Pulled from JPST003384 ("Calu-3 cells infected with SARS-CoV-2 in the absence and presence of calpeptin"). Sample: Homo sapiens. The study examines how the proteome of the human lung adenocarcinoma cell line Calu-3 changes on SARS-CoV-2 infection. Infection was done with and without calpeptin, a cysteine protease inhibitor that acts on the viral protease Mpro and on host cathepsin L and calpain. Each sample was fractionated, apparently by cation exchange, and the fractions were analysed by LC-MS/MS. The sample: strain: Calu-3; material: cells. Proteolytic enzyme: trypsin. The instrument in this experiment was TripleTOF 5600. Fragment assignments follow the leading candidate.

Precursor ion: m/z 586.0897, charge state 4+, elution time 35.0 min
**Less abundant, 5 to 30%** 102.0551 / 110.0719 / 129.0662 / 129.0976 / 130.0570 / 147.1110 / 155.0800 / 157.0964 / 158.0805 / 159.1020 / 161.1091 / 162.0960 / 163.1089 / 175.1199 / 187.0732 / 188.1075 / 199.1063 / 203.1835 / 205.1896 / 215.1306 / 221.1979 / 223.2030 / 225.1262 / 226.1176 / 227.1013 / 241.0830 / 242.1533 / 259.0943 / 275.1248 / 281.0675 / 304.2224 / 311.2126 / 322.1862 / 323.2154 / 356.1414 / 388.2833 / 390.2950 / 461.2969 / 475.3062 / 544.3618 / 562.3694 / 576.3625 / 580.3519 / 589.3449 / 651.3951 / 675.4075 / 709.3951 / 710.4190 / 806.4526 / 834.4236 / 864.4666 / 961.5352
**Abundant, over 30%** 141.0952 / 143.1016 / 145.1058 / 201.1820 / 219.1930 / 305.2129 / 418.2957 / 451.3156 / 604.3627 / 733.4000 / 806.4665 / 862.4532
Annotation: y1 at 451.3156, y2 at 580.3519, y3 at 709.3951, y4 at 806.4526, b1 at 418.2957, b3 at 604.3627, b4 at 733.4000, b5 at 862.4532, y6-NH3²⁺ at 675.4075, a1 at 390.2950, a3 at 576.3625, int. PEE at 356.1414, imm E at 102.0551, whole tag at 305.2129
Proposed sequence: [iTRAQ8plex]-IGEEEIQK[iTRAQ8plex]PEEK[iTRAQ8plex] - secure
PTMs: an iTRAQ 8-plex tag on the N-terminus, an iTRAQ 8-plex tag on K8 and an iTRAQ 8-plex tag on K12
Theoretical neutral mass: 2340.3305 Da
Error: -0.3 ppm
Matched intensity: 33%
From protein: Splicing factor 3A subunit 1 (SF3A1, Q15459)